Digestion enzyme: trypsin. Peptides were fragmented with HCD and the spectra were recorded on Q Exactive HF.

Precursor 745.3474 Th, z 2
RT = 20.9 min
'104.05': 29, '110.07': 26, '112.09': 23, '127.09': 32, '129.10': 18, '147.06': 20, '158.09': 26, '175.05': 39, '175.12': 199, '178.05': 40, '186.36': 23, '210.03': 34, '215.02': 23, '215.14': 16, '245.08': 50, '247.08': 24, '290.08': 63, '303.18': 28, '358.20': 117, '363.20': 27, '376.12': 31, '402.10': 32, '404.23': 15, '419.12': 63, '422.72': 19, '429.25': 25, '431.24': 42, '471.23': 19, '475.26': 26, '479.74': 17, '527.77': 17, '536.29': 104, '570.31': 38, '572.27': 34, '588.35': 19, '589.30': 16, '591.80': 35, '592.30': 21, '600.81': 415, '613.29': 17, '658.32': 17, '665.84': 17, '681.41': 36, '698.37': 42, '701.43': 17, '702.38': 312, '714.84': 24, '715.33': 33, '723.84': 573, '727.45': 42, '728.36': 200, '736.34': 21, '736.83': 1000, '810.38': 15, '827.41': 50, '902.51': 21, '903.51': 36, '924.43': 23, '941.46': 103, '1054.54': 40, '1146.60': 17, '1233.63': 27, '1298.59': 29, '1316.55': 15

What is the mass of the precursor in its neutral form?
(m/z − 1.00728) × 2 = 1488.680 Da.

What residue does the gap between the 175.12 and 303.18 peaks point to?
They sit 128.06 apart, and that matches glutamine (Q) (residue mass 128.06).

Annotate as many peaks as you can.
y1 175.12
y2 303.18
y3 431.24
y5++ 358.20
y6++ 422.72
y7++ 479.74
y8++ 536.29
y9++ 600.81
y10++ 658.32
b1 175.05
b2 290.08
b3 419.12
y1-NH3 158.09
y4-NH3 570.31
y5-NH3 698.37
y6-NH3 827.41
y7-NH3 941.46
y7-NH3++ 471.23
y8-NH3 1054.54
y8-NH3++ 527.77
y9-H2O++ 591.80
y9-NH3++ 592.30
a1 147.06
precursor-H2O++ 736.34
precursor-NH3++ 736.83
DE internal 245.08
imm M 104.05
imm R-NH3 112.09

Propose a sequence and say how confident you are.
(+43.01)-MDELNEQRQQR
Match confidence: probable

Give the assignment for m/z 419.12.
The peak at m/z 419.12 is assigned to b3, which represents the first 3 residues (MDE), charge 1+.

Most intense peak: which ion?
m/z 736.83 is due to precursor-NH3++, that is, the whole peptide after loss of ammonia.

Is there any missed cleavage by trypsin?
1 skipped, after R8.